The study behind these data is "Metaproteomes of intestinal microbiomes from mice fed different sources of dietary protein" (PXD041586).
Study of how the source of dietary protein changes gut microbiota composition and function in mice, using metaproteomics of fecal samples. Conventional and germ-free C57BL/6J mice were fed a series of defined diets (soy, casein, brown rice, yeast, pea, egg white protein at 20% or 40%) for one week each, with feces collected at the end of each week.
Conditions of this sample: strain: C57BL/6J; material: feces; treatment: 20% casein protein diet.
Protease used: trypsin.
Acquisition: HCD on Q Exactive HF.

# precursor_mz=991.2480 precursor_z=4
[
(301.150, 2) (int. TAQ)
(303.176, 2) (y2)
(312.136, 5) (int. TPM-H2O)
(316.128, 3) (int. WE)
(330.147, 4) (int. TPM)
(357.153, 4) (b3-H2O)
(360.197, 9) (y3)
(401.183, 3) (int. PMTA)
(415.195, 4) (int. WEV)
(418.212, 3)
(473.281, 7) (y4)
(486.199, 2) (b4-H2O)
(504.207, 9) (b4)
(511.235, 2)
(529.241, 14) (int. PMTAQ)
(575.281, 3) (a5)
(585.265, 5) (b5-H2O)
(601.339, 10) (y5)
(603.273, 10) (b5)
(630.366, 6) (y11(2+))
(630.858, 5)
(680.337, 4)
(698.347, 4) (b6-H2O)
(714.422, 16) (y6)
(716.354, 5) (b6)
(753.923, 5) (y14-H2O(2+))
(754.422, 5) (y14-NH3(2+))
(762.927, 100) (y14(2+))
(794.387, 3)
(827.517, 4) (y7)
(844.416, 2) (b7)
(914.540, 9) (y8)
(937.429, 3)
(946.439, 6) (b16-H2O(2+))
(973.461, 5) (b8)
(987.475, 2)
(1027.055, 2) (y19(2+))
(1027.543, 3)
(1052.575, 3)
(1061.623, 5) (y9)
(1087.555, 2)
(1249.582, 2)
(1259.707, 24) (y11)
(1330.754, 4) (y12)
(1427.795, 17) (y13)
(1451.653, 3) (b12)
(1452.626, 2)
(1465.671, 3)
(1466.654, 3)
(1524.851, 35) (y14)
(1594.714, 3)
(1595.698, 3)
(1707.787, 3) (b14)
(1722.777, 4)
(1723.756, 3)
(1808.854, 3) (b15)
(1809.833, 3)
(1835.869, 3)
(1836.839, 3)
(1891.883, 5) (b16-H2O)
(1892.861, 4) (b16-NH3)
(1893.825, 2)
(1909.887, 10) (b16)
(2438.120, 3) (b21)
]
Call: STWEVIQESEDFKQTTPMTAQPPAPTFSLLQIGQR (0.99)
Modifications: none | Chemical formula: C176H273N45O57S | Precursor error: +1.5 ppm | Intensity explained: 86% | Cleavages seen: 21 of 34 | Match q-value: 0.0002 | From protein: Calcium-activated chloride channel regulator 1 (Clca1, Q9D7Z6) | Measured neutral mass: 3960.963 Da | Order not fixed by the main ion series: S1-E4, S9-F12, K13-Q14, P17-Q21, P25-T26, Q34-R35